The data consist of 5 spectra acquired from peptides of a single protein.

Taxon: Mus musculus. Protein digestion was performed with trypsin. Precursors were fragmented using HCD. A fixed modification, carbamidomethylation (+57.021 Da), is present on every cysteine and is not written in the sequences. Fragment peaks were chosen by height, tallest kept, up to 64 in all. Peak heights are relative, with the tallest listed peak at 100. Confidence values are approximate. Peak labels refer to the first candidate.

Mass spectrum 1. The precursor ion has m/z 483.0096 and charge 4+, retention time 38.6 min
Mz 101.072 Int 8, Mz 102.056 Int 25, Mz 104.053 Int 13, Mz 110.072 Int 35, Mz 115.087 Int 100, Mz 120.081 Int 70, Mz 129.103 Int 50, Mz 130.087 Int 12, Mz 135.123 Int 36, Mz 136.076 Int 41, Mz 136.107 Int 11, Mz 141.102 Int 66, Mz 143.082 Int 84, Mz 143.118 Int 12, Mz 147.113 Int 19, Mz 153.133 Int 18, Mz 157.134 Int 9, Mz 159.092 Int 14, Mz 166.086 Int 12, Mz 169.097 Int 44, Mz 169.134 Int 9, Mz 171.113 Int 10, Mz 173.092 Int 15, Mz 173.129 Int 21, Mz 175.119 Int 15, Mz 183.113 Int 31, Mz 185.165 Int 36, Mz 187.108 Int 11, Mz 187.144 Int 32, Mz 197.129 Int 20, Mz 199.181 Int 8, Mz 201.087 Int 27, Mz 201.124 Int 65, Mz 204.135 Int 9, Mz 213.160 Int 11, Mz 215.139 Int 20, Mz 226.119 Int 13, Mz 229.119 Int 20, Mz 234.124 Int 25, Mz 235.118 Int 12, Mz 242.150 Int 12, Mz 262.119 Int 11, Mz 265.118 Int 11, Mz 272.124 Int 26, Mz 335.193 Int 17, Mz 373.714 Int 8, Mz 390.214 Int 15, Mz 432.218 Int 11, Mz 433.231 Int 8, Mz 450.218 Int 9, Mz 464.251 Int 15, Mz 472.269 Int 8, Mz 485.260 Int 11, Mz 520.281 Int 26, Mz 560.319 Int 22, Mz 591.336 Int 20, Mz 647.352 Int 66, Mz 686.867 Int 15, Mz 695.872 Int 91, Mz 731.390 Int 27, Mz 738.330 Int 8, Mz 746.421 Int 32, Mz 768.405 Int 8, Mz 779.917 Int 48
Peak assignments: {"immonium E": 102.056, "immonium M": 104.053, "a2": 115.087, "y1-H2O": 129.103, "y1-NH3": 130.087, "b2": 143.082, "y1": 147.113, "b3": 272.124, "y3": 335.193, "y4": 450.218, "y12³⁺": 464.251, "y14³⁺": 520.281, "y11²⁺": 647.352, "y12-H2O²⁺": 686.867, "y12²⁺": 695.872, "y13²⁺": 731.390, "y14²⁺": 779.917}
Proposed sequence: AAEVPAPIRDLSMKDSTK
Est. probability: 99%
Runners-up: -

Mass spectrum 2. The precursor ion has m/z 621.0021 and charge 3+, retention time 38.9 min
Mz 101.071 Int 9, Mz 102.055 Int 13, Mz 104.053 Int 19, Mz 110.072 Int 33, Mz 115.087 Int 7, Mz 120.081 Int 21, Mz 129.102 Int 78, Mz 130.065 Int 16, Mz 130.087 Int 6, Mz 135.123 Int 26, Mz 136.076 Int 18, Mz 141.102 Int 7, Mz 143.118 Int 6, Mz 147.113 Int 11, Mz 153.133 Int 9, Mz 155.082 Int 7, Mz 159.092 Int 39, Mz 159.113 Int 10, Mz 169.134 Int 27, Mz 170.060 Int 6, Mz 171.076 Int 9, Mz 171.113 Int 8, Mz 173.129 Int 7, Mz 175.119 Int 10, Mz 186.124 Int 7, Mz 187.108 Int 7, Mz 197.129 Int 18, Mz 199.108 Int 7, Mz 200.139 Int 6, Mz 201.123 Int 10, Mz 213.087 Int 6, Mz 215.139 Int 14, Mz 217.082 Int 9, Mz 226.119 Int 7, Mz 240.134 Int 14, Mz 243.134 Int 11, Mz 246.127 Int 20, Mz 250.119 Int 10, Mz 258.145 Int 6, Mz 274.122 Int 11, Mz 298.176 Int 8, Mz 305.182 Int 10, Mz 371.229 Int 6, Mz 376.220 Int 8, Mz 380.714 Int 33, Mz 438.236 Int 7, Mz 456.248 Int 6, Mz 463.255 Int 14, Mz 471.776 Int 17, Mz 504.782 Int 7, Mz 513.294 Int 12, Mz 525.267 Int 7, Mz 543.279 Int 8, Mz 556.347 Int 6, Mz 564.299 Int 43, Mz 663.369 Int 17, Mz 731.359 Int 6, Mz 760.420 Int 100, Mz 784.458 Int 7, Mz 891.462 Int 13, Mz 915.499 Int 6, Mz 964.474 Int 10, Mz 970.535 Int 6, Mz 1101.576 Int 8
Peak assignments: {"immonium E": 102.055, "immonium M": 104.053, "y1-H2O": 129.102, "y1-NH3": 130.087, "int LG-CO": 143.118, "y1": 147.113, "immonium W": 159.092, "int PV-CO": 169.134, "int LG": 171.113, "int GK": 186.124, "int PV": 197.129, "y2-H2O": 200.139, "y2-NH3": 201.123, "int EL-CO": 215.139, "b2-H2O": 240.134, "int EL": 243.134, "b2": 258.145, "int PVT": 298.176, "y3": 305.182, "b3": 371.229, "y4": 376.220, "y8²⁺": 380.714, "int PVTSA": 456.248, "y5": 463.255, "int PVTSAS": 543.279, "b5": 556.347, "y6": 564.299, "y7": 663.369, "y8": 760.420, "b7": 784.458, "y9": 891.462, "b8": 970.535, "b9": 1101.576}
Proposed sequence: KELGKDIWMPVTSASAK
Est. probability: 99%
Runners-up: -

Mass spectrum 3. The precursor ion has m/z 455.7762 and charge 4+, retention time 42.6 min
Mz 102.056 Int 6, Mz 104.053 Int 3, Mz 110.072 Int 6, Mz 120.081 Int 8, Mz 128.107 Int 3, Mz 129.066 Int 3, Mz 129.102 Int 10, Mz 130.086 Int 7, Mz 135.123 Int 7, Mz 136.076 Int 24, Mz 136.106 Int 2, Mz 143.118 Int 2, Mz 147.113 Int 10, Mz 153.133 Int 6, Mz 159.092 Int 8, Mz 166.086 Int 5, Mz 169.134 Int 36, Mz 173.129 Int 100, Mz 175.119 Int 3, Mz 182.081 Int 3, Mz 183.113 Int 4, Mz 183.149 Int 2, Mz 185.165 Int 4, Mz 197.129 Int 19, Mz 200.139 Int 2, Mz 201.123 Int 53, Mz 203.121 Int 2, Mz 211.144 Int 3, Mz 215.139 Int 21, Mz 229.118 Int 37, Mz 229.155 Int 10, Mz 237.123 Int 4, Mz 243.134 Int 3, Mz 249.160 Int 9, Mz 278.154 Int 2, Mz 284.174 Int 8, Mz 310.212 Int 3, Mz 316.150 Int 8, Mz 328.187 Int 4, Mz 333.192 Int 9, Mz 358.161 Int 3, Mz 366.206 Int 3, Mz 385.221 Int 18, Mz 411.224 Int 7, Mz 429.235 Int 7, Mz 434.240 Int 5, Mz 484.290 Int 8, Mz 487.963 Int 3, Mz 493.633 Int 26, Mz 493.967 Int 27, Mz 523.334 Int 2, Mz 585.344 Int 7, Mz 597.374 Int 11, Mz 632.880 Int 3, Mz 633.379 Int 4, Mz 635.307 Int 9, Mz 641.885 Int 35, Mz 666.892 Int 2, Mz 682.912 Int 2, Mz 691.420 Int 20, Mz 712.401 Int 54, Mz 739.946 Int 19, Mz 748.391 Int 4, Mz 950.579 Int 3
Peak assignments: {"immonium E": 102.056, "y1-H2O": 129.102, "y1-NH3": 130.086, "y1": 147.113, "immonium W": 159.092, "a2": 201.123, "b2": 229.118, "int IPV": 310.212, "y2": 333.192, "y6²⁺": 366.206, "y3": 434.240, "y13³⁺": 493.633, "y13³⁺ 13C": 493.967, "int PVLGR": 523.334, "y10²⁺": 585.344, "y11-H2O²⁺": 632.880, "y11-H2O²⁺ 13C": 633.379, "y11²⁺": 641.885, "y12-NH3²⁺": 682.912, "y12²⁺": 691.420, "y13²⁺": 739.946}
Proposed sequence: VEIPVLGRPKPTVTWK
Est. probability: 99%
Runners-up: -

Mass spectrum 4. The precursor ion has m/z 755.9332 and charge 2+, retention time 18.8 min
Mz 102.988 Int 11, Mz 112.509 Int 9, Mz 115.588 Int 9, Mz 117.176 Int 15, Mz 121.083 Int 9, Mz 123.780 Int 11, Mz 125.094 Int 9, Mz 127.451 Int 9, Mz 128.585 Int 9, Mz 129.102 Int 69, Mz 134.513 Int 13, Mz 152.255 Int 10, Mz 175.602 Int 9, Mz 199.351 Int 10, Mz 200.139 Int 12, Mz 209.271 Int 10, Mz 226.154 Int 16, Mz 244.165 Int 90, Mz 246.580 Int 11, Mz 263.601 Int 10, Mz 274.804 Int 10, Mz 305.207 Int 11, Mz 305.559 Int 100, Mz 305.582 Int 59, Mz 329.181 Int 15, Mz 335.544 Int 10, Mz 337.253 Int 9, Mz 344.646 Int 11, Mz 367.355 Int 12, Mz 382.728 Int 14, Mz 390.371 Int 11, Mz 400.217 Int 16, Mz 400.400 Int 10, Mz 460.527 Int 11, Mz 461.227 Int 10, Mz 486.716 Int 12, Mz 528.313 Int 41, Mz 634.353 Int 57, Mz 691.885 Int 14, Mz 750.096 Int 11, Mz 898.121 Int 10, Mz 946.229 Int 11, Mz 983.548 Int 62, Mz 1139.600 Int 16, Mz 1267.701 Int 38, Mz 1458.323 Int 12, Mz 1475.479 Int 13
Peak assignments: {"y1-H2O": 129.102, "b2": 200.139, "y2-H2O": 226.154, "y2": 244.165, "b3": 329.181, "b4": 400.217, "b5": 528.313, "b12²⁺": 634.353, "y13²⁺": 691.885, "y9": 983.548, "b11": 1139.600, "b12": 1267.701}
Proposed sequence: KAEAKPKDEAAKPK
Est. probability: 99%
Runners-up: -

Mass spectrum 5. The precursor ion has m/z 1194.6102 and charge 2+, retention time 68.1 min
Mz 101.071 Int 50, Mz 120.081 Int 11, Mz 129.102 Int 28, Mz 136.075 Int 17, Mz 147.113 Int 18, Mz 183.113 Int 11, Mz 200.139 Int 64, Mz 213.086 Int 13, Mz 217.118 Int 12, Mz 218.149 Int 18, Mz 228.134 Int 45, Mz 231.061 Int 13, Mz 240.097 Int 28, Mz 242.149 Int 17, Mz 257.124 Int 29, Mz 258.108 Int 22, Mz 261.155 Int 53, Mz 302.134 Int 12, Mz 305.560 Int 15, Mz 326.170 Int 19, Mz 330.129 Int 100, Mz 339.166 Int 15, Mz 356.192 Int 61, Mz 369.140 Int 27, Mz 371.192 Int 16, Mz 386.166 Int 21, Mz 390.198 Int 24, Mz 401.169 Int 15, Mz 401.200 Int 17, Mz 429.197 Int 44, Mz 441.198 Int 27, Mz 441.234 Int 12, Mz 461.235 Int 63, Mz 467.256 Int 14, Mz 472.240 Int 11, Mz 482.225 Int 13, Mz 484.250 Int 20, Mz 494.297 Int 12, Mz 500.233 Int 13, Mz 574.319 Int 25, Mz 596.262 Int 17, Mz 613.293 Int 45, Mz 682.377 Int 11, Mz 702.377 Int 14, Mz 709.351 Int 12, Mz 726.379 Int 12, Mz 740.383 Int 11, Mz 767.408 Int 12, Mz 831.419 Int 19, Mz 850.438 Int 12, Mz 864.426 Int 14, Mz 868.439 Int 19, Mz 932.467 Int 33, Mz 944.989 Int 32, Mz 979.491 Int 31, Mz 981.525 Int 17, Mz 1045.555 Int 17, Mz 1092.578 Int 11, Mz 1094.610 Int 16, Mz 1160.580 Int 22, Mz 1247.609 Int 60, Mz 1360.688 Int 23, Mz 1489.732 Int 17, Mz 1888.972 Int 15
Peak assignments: {"y1-H2O": 129.102, "immonium Y": 136.075, "y1": 147.113, "y2-H2O": 200.139, "y2": 218.149, "b2": 231.061, "a3": 302.134, "int PDL": 326.170, "b3": 330.129, "a4": 401.200, "b4": 429.197, "int PDLD": 441.198, "a5": 472.240, "b5-H2O": 482.225, "y4": 494.297, "b5": 500.233, "int PDLDLK": 682.377, "y6": 767.408, "y7-H2O": 864.426, "y16²⁺": 944.989, "y8": 979.491, "y9": 1092.578, "b14-NH3": 1489.732, "y16": 1888.972}
Proposed sequence: DDVVAPDLDLKDLPDLCYLAK
Est. probability: 99%
Runners-up: -

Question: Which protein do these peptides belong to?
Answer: Titin (Ttn, A2ASS6).